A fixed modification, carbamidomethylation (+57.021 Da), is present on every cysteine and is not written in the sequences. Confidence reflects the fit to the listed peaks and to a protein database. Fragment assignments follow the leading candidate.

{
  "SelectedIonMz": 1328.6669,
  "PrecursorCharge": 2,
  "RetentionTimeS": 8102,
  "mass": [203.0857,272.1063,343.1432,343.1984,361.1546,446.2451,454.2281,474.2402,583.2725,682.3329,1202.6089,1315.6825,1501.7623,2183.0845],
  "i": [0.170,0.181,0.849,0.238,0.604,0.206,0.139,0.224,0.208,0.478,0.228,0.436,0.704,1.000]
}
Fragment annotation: 203.0857 is b2 | 272.1063 is b3-H2O | 343.1432 is b4-H2O | 361.1546 is b4 | 446.2451 is a5 | 454.2281 is internal PEVQ | 474.2402 is b5 | 583.2725 is internal PEVQE | 1202.6089 is y10 | 1315.6825 is y11 | 1501.7623 is y12 | 2183.0845 is y18
Peptide matches:
#1 AMSAIPEVQEVWLTTGEYDYLLK, probability 90%
Modifications: none
Matched intensity: 87%
Taxon: Paracoccus denitrificans
Observed mass: 2655.319 Da
Residues whose order the peaks leave open: A1-M2, S3-A4, P6-V11, T14-K23

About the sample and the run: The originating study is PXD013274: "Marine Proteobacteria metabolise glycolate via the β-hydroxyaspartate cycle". The origin of the sample is Paracoccus denitrificans PD1222. Recorded for this sample: strain: PD1222; material: cells; time: mid-exponential phase; extract: SDS lysate, tryptic peptides (SP3). Proteolysis was carried out with trypsin. Source instrument: Q Exactive.